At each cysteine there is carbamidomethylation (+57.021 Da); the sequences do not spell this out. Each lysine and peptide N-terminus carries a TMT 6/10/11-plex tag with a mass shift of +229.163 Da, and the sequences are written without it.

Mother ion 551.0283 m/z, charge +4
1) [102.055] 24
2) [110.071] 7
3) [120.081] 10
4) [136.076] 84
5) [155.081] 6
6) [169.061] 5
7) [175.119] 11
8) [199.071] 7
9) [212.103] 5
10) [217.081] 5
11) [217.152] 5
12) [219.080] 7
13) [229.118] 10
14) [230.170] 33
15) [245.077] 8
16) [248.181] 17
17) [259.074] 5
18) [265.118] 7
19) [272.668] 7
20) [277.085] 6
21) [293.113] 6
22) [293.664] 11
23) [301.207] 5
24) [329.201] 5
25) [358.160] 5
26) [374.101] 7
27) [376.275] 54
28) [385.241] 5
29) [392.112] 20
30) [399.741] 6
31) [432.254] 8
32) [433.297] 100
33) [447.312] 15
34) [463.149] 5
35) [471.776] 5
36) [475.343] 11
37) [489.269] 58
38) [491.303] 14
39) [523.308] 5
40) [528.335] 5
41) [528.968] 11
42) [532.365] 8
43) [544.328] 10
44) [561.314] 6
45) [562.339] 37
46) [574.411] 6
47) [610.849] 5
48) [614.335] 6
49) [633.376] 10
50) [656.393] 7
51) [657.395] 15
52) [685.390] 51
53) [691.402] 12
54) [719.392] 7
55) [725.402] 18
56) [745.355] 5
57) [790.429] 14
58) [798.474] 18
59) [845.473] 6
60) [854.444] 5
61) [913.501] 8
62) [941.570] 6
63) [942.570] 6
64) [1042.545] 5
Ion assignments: 376.275 (y1 +K); 433.297 (y2 +G); 217.152 (y2 2+); 562.339 (y3 +E); 725.402 (y4 +Y); 854.444 (y5 +E); 301.207 (b1 +A); 489.269 (b3 +MG); 685.390 (b5 +PV); 798.474 (b6 +I); 913.501 (b7 +D); 1042.545 (b8 +E); 544.328 (y3-H2O); 272.668 (y3-H2O 2+); 657.395 (a5); 155.081 (internal GP); 199.071 (internal SE-H2O); 217.081 (internal SE); 219.080 (internal M[Oxidation]A); 229.118 (internal ID); 245.077 (internal DE); 259.074 (internal EM[Oxidation]-H2O); 265.118 (internal EY-CO); 277.085 (internal EM[Oxidation]); 293.113 (internal EY); 358.160 (internal IDE); 374.101 (internal DEM[Oxidation]-H2O); 392.112 (internal DEM[Oxidation]); 463.149 (internal DEM[Oxidation]A); 102.055 (immonium E); 136.076 (immonium Y); 230.170 (intact tag)
Possible peptides:
  AMGPVIDEM[Oxidation]ASEYEGK (prob. 99%)
Formula: C89[13C]8H155N19[15N]2O32S2
Calculated mass: 2200.0798 Da
Precursor error: +2.0 ppm
Bonds covered: 11 of 15
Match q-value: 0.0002

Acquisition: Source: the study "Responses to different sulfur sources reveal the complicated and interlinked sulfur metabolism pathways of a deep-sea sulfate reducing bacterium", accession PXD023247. This sample is of Oceanidesulfovibrio marinus origin. The sample: run type: fraction series; strain: CS1; material: cells. The enzyme used for digestion was trypsin. The peptide ions were fragmented by HCD; the mass spectrometer was Q Exactive Plus.